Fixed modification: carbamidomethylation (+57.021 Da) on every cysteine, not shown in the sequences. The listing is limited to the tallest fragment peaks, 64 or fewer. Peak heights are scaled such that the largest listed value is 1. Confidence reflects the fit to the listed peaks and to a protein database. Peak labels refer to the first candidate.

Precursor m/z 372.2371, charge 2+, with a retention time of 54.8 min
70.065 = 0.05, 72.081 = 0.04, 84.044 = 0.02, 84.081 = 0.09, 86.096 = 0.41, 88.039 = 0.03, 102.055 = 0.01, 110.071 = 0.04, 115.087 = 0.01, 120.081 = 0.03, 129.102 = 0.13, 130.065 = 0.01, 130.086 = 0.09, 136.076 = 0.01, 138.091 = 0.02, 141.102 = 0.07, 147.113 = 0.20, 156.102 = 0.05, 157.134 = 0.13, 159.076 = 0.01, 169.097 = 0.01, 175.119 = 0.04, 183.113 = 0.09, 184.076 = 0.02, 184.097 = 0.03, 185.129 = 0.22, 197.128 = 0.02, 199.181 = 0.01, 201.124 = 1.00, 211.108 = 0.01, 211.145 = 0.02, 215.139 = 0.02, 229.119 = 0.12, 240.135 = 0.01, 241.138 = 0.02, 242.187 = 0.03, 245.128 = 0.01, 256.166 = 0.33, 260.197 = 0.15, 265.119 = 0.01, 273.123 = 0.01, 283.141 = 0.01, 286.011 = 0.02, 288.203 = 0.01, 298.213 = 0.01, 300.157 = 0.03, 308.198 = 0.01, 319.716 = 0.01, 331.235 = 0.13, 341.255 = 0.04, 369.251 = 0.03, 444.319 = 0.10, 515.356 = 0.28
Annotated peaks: 147.113 [y1]; 260.197 [y2]; 331.235 [y3]; 444.319 [y4]; 515.356 [y5]; 229.119 [b2]; 300.157 [b3]; 129.102 [y1-H2O]; 130.086 [y1-NH3]; 242.187 [y2-H2O]; 211.108 [b2-H2O]; 88.039 [a1]; 201.124 [a2]; 157.134 [int LA-CO]; 185.129 [int LA]; 256.166 [int ALA]; 298.213 [int LAL]; 369.251 [int LALA]; 84.081 [immonium K-NH3]; 86.096 [immonium L/I]
Top candidate: DLALAIK
Confidence: firm, 99%
Also possible: none in contention
PTMs: none
Formula: C34H62N8O10
Species: Toxoplasma gondii
Observed mass: 742.460 Da
Order not shown by the fragments: D1-L2

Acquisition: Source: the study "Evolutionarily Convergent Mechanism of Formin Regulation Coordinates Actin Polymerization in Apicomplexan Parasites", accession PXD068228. Sampled organism(s): Toxoplasma gondii ME49. Sample details: strain: ME49; extract: in-gel tryptic digest. Digestion was done with trypsin. Acquisition instrument: Orbitrap Eclipse.